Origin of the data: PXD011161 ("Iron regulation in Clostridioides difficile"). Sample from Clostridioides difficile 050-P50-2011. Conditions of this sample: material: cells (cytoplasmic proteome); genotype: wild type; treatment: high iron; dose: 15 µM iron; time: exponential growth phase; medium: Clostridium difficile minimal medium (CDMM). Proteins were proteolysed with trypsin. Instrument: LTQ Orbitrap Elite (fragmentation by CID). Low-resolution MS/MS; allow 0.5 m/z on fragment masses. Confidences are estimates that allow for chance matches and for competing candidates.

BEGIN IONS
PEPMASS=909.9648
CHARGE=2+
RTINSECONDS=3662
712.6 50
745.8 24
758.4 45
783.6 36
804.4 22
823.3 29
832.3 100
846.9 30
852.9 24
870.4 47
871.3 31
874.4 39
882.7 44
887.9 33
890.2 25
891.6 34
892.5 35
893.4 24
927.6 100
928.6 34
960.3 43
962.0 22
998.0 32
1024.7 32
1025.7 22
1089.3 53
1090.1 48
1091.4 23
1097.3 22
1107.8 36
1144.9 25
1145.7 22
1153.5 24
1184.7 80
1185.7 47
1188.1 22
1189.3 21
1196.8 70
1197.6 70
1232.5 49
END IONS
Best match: GVFSN(deam)ESGLGSAPIAAAAAK
Certainty: 85%
Calculated monoisotopic mass: 1817.9159 Da
Intensity explained: 26%
Bond coverage: 4 of 19
Stretches of unproven order: G1-E6, S7-L9, G10-S11, P13-K20
Fragment annotation: 712.6 [y8], 783.6 [y9 +A], 927.6 [y11 +GS], 1184.7 [y14 +SGL], 892.5 [b9], 893.4 [b9 isotope], 928.6 [y11 isotope], 1185.7 [y14 isotope]